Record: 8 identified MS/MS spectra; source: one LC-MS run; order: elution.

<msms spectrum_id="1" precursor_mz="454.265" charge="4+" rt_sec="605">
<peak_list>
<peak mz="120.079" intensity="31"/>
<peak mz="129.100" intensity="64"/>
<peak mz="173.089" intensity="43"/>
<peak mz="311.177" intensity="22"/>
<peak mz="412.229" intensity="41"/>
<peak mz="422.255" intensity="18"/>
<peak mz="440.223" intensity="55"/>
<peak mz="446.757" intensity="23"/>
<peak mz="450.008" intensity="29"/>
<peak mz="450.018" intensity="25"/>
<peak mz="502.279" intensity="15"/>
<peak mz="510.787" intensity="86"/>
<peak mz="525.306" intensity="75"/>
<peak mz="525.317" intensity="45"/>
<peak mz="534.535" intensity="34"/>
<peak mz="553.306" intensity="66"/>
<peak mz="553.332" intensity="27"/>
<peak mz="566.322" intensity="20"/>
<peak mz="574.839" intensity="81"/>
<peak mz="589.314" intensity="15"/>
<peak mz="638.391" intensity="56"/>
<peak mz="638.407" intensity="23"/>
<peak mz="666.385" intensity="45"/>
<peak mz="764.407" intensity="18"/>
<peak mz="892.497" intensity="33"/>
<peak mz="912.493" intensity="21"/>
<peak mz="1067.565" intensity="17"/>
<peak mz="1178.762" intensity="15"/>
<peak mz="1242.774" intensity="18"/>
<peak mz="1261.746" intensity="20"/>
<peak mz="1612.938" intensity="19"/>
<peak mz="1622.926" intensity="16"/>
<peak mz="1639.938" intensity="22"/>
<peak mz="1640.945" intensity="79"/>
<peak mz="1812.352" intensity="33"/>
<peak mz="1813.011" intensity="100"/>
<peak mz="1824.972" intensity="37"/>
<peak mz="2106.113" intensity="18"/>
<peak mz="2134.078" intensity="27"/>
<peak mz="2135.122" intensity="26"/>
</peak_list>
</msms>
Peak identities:
589.31  y5
892.50  y7
446.76  y7(2+)
510.79  y8(2+)
574.84  y9(2+)
1261.75  y10
311.18  b3
440.22  b4
553.31  b5
666.39  b6
502.28  y8-NH3(2+)
566.32  y9-NH3(2+)
412.23  a4
525.32  a5
638.39  a6
450.01  precursor-NH3(4+)
120.08  F immonium
Candidate: GPRELLKKFRQARSQ 99%
Chemical formula: C79H136N28O21
Share of listed intensity explained: 47%
Source protein: Procollagen-lysine,2-oxoglutarate 5-dioxygenase 1 (PLOD1, Q02809)
Stretches of unproven order: G1-R3, F9-R10, Q11-Q15

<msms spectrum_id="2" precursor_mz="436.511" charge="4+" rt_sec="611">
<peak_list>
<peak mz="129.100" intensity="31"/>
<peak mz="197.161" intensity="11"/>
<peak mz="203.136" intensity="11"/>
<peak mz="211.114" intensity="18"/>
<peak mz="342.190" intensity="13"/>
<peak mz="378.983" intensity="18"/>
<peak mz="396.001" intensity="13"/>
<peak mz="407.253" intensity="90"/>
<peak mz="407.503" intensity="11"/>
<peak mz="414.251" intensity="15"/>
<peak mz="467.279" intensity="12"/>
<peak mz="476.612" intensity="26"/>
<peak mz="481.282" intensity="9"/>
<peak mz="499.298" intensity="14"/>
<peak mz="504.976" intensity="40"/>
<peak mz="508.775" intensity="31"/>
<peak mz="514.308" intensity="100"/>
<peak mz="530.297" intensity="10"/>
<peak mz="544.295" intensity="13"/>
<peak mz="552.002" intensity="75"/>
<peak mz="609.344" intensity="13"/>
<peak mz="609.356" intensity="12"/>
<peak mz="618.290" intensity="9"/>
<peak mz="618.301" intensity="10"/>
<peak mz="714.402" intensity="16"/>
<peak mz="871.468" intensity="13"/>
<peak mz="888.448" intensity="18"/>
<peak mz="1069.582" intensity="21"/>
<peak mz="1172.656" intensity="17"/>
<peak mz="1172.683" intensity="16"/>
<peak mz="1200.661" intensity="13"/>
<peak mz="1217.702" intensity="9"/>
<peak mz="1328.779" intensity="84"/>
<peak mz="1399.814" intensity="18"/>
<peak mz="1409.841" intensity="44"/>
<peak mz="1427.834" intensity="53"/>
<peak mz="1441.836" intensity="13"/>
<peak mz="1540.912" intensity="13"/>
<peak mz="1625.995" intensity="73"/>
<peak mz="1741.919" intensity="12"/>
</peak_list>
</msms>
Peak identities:
203.14  y2
342.19  b3
618.30  b5
888.45  b7
508.78  b8(2+)
544.30  b9(2+)
1200.66  b10
1328.78  b11
1427.83  b12
476.61  b12(3+)
1540.91  b13
514.31  b13(3+)
552.00  b14(3+)
1069.58  b9-H2O
1172.66  a10
1399.81  a12
Candidate: ARNFERNKAIKVIIA 99%
Chemical formula: C78H135N25O20
Share of listed intensity explained: 50%
Source protein: C-C chemokine receptor type 7 (CCR7, P32248)
Stretches of unproven order: A1-N3, F4-E5, R6-N7

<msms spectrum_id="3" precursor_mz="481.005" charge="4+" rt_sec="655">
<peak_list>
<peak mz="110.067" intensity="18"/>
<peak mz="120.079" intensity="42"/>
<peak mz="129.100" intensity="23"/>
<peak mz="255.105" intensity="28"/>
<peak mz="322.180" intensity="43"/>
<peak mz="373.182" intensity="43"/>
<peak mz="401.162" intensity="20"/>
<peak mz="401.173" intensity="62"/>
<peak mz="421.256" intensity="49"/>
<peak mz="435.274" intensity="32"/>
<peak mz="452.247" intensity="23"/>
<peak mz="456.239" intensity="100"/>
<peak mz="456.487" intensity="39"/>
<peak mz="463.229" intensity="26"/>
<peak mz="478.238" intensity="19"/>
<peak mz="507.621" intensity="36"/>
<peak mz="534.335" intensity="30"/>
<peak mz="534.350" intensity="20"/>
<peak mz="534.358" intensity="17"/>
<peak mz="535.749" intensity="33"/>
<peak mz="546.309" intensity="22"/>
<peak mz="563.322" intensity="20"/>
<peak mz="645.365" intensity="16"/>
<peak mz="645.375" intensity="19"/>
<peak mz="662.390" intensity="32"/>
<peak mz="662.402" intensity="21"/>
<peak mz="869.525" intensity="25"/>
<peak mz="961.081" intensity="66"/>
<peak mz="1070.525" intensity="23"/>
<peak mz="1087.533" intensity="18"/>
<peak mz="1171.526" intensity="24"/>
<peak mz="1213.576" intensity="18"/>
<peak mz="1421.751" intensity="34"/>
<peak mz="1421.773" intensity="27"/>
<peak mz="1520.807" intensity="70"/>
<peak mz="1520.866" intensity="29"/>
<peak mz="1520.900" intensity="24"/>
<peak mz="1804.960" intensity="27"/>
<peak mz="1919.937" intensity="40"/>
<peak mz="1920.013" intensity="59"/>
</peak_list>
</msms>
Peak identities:
421.26  y3
534.34  y4
662.40  y5
1520.81  y13
507.62  y13(3+)
452.25  y15(4+)
401.17  b3
373.18  b6(2+)
1087.53  b9
463.23  b12(3+)
645.38  y5-NH3
255.11  b2-NH3
478.24  b8-NH3(2+)
1070.53  b9-NH3
535.75  b9-NH3(2+)
1171.53  b10-NH3
120.08  F immonium
Candidate: DRETRSARDTAQIFRV 90%
Chemical formula: C79H133N29O27
Share of listed intensity explained: 43%
Source protein: HLA class I histocompatibility antigen, alpha chain E (HLA-E, P13747)
Stretches of unproven order: R2-E3, T4-S6, A7-D9, T10-A11, F14-V16

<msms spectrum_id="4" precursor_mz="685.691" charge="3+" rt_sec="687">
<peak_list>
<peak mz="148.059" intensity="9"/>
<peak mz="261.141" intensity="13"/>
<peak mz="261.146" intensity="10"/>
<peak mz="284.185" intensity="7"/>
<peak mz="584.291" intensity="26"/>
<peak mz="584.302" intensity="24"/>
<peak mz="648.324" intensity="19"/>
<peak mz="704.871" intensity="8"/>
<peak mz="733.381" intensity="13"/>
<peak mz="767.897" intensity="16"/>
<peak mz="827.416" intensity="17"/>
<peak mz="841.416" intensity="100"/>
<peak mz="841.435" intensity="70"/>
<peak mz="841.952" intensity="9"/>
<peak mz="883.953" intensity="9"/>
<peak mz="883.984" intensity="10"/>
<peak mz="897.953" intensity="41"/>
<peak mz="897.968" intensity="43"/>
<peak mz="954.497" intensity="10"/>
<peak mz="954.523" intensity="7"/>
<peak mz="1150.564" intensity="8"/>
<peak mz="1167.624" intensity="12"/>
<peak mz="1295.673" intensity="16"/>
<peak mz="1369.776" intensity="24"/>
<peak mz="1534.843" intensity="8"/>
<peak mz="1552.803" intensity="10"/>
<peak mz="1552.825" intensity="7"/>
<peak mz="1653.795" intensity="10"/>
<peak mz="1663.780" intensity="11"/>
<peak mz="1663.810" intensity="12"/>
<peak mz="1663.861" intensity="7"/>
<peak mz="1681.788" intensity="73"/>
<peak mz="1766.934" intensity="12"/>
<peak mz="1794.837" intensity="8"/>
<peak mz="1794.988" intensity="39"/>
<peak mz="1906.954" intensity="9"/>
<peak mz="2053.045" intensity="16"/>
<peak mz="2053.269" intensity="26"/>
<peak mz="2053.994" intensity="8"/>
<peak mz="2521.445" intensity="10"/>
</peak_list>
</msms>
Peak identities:
148.06  y1
261.15  y2
1167.62  b10
584.30  b10(2+)
1295.67  b11
648.32  b11(2+)
704.87  b12(2+)
733.38  b13(2+)
1552.80  b14
1681.79  b15
841.42  b15(2+)
897.95  b16(2+)
954.50  b17(2+)
1794.84  y16-NH3
1150.56  b10-NH3
767.90  b14-H2O(2+)
1663.81  b15-H2O
Candidate: RSHRIATETDQIGSEIIE 90%
Chemical formula: C85H143N27O32
Share of listed intensity explained: 49%
Source protein: Vesicle transport through interaction with t-SNAREs homolog 1B (VTI1B, Q9UEU0)
Stretches of unproven order: R1-D10

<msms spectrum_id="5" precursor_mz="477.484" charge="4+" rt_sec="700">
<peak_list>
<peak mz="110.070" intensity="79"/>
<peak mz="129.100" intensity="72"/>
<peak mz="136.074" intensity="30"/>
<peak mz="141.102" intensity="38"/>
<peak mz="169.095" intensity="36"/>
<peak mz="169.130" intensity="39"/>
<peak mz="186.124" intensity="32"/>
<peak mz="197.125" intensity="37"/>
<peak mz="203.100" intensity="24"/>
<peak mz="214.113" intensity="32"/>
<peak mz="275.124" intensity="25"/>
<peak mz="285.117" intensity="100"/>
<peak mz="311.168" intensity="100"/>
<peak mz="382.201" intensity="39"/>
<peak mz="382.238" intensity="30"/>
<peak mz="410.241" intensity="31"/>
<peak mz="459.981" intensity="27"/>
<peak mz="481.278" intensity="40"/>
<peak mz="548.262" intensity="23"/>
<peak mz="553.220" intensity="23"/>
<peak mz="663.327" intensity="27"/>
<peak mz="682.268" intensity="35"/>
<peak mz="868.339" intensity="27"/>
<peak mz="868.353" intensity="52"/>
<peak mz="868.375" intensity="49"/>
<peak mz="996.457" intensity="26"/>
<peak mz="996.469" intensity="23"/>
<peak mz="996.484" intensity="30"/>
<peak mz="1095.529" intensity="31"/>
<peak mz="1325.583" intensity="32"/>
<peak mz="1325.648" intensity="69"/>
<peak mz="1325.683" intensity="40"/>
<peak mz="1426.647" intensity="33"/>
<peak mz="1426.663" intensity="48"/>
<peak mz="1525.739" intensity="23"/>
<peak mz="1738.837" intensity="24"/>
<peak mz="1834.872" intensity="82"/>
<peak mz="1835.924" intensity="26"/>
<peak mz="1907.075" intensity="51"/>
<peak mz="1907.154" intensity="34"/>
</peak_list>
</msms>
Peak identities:
285.12  y2
553.22  y4
682.27  y5
868.35  y7
996.46  y8
1095.53  y9
548.26  y9(2+)
1325.58  y11
663.33  y11(2+)
1426.66  y12
1525.74  y13
1738.84  y15
1835.92  y16
169.10  b2
382.20  b4
481.28  b5
141.10  a2
169.13  int(PV-CO)
197.13  int(PV)
203.10  int(TT)
275.12  int(HH)
311.17  int(PVN)
410.24  int(PVNV)
110.07  H immonium
Candidate: APVNVTTEVKSVEMHHE 99%
Chemical formula: C81H131N23O28S
Share of listed intensity explained: 59%
Stretches of unproven order: V3-N4, T7-E8, S11-V12, M14-H15, H16-E17

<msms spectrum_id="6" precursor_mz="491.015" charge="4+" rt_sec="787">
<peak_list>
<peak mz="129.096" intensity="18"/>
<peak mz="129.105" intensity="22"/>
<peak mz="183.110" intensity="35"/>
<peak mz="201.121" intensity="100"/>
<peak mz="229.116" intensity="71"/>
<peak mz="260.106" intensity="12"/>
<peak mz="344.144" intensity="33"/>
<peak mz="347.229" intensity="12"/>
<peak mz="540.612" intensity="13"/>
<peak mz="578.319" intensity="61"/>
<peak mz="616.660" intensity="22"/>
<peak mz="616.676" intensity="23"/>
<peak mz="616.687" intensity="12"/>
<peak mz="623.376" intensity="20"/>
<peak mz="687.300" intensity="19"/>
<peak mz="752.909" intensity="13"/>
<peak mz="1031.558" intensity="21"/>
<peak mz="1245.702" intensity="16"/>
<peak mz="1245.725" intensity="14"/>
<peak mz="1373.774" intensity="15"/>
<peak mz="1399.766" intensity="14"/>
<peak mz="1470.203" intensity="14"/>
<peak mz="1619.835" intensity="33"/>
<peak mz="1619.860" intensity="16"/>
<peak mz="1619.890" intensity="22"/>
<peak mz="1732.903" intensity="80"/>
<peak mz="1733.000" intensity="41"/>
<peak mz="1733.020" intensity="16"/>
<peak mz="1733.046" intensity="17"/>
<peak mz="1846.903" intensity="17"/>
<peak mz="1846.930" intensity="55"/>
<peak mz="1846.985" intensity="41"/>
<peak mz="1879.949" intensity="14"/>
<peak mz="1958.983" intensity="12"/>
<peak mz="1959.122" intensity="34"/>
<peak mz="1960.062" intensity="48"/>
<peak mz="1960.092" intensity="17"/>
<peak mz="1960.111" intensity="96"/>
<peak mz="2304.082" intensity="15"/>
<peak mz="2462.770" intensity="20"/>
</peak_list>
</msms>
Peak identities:
347.23  y3
1031.56  y9
1245.73  y11
623.38  y11(2+)
1373.77  y12
752.91  y13(2+)
1619.84  y14
540.61  y14(3+)
1732.90  y15
578.32  y15(3+)
616.66  y16(3+)
229.12  b2
201.12  a2
260.11  int(MQ)
344.14  int(DLD)
Candidate: LDLDMQTIKDNQAKKLS 99%
Chemical formula: C83H145N23O29S
Share of listed intensity explained: 44%
Source protein: Cholesterol transporter ABCA5 (ABCA5, Q8WWZ7)
Stretches of unproven order: T7-I8, K9-K14, K15-S17

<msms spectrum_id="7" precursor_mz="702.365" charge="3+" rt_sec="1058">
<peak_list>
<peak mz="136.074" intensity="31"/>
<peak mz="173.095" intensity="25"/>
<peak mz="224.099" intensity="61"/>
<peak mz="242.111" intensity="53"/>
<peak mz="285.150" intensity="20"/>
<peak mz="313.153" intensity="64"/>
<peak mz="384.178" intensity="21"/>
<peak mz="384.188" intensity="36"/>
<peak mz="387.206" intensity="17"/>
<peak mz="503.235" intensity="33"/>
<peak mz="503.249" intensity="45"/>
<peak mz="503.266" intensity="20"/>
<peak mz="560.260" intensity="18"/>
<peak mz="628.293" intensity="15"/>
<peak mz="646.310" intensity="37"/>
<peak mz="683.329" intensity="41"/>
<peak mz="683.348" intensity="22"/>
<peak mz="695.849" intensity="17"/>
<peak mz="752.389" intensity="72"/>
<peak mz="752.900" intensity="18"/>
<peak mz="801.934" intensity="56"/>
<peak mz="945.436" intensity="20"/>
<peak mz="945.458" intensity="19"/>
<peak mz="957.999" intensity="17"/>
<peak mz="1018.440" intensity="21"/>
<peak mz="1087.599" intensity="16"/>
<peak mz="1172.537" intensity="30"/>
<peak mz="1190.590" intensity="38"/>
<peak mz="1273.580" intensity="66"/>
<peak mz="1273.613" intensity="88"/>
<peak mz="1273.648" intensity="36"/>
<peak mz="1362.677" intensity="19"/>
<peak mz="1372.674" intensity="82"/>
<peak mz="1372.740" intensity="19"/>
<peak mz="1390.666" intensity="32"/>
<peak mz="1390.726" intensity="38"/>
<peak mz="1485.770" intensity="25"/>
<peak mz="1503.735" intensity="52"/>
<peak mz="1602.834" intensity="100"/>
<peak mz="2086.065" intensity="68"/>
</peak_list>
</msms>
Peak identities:
503.25  y6
1087.60  y12
1018.44  b11
560.26  b12(2+)
1190.59  b13
646.31  b14(2+)
1390.67  b15
695.85  b15(2+)
1503.74  b16
752.39  b16(2+)
1602.83  b17
801.93  b17(2+)
958.00  b21(2+)
173.10  y2-H2O
1172.54  b13-H2O
1273.58  b14-H2O
1372.67  b15-H2O
1485.77  b16-H2O
1362.68  a15
242.11  int(PSG)
313.15  int(PSGA)
384.19  int(PSGAA)
503.24  int(PGPGGH)
136.07  Y immonium
752.90  b16(2+) M+1
Candidate: TPGPYPGPGGHTATVLVPSGAAT 90%
Chemical formula: C94H145N25O30
Share of listed intensity explained: 66%
Source protein: Cell death-inducing p53-target protein 1 (CDIP1, Q9H305)
Stretches of unproven order: T1-H11, P18-A21, A22-T23

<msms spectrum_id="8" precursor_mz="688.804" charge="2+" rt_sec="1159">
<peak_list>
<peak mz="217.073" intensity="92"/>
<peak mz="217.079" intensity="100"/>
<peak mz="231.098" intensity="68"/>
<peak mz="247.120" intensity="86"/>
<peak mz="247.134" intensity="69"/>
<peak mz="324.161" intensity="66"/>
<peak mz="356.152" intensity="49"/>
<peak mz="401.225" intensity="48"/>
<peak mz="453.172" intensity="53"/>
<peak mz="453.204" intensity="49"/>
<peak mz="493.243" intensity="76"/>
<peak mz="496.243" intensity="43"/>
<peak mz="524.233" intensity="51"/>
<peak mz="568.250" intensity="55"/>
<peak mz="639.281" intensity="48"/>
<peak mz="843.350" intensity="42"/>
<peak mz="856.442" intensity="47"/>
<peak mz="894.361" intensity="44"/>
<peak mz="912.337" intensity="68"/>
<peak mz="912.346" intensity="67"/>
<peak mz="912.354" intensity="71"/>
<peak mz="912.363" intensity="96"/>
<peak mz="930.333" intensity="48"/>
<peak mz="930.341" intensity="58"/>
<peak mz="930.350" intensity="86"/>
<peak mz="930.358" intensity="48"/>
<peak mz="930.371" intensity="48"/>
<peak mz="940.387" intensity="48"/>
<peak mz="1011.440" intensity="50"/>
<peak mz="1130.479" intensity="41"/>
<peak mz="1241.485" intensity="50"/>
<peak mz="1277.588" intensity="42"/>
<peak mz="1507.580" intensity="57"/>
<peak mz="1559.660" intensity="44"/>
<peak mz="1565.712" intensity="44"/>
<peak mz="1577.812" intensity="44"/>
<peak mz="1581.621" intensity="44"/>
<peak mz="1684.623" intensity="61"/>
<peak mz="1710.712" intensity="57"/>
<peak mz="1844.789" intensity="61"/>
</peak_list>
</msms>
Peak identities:
247.13  y2
524.23  b5
639.28  b6
843.35  b8
930.35  b9
1130.48  b11
912.34  b9-H2O
1011.44  b10-H2O
496.24  a5
Candidate: APPEEDCTSVTDL 90%
Chemical formula: C56H89N13O25S
Share of listed intensity explained: 21%
Source protein: CD44 antigen (CD44, P16070)
Stretches of unproven order: A1-E5, C7-T8, V10-T11, D12-L13

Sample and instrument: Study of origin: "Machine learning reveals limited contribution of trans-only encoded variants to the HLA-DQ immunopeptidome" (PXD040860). The sample material stems from Homo sapiens. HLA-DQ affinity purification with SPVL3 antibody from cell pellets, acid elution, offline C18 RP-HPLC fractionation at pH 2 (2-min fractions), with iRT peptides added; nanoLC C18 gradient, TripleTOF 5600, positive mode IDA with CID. The sample: run type: fraction series; strain: IHW09060; material: HLA-homozygous B lymphoblastoid cells; medium: RPMI with 15% fetal bovine serum and sodium pyruvate; extract: HLA-DQ-bound peptides (SPVL3 antibody affinity eluate); fraction: RP-HPLC fraction 20. The analysis was done without digesting the sample with a protease. The instrument used was TripleTOF 5600.